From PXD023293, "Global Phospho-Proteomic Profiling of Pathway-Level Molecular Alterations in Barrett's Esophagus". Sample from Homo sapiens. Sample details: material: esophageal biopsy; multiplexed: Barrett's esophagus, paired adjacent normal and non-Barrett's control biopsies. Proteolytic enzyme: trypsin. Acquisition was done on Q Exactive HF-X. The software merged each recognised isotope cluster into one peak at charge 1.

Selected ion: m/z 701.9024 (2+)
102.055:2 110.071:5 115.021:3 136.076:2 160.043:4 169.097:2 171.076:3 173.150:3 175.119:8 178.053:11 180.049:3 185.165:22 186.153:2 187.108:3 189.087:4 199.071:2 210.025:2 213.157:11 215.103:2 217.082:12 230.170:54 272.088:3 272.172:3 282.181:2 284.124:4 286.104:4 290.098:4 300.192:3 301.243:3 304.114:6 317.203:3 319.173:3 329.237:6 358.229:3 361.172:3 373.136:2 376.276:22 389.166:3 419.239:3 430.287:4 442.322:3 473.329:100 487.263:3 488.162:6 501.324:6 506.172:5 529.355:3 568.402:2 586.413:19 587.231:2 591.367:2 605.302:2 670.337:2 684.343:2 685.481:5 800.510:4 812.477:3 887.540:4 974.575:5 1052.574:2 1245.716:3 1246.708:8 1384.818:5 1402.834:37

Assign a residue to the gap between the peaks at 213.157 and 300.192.
The observed gap, 87.035, agrees with the residue mass of serine (S), 87.032.

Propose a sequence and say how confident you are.
LVSESSDVLPK[+229.1629]
Estimated probability: 0.99

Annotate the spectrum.
y1 +K[+229.1629] = 376.276, y2 +P = 473.329, y3 +L = 586.413, y4 +V = 685.481, y5 +D = 800.510, y6 +S = 887.540, y7 +S = 974.575, b2 +LV = 213.157, b3 +S = 300.192, y3-H2O = 568.402, b3-H2O = 282.181, a2 = 185.165, internal VS-H2O = 169.097, internal VS = 187.108, internal SE-CO = 189.087, internal SE-H2O = 199.071, internal DV = 215.103, internal SE = 217.082, internal SSD-H2O = 272.088, internal SES-H2O = 286.104, internal SSD = 290.098, internal SES = 304.114, internal SSDV = 389.166, E immonium = 102.055, intact tag = 230.170